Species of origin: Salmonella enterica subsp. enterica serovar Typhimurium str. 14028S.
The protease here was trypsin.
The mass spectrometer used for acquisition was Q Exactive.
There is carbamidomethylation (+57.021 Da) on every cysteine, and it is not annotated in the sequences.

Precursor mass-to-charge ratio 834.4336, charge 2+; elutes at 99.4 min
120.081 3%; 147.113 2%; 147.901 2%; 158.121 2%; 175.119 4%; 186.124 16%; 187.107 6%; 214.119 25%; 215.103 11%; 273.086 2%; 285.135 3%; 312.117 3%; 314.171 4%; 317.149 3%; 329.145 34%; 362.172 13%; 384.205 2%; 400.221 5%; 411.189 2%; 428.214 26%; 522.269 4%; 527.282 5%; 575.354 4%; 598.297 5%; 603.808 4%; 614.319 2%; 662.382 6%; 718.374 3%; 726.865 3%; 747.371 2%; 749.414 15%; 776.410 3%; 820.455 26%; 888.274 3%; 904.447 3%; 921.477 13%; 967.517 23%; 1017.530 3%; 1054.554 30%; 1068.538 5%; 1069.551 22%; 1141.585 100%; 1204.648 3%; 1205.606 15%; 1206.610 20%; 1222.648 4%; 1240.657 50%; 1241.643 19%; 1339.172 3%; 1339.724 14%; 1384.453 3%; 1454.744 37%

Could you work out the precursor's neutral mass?
Neutral mass: 1666.853 Da; formula: (m/z − 1.00728) × 2.

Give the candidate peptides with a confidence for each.
NVDVVSSFASSSTLVR, 99%

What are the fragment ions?
Imm-F: 120.081
y(1): 175.119
a(2): 186.124
int(VS): 187.107
b(2): 214.119
b(3)-NH3: 312.117
int(VDV): 314.171
b(3): 329.145
a(4): 400.221
b(4)-NH3: 411.189
b(4): 428.214
b(5): 527.282
y(5): 575.354
b(6): 614.319
y(6): 662.382
y(7): 749.414
y(8): 820.455
y(9): 967.517
y(10): 1054.554
y(11): 1141.585
y(12)-H2O: 1222.648
y(12): 1240.657
y(13): 1339.724
y(14): 1454.744
Probable second peptide in the scan: DVFVHFSAIQGNGFK/2 at m/z 833.42, with y(1) 147.113, b(2) 215.103, b(3) 362.172, y(5) 522.269, b(5) 598.297, y(9) 921.477, y(11) 1205.606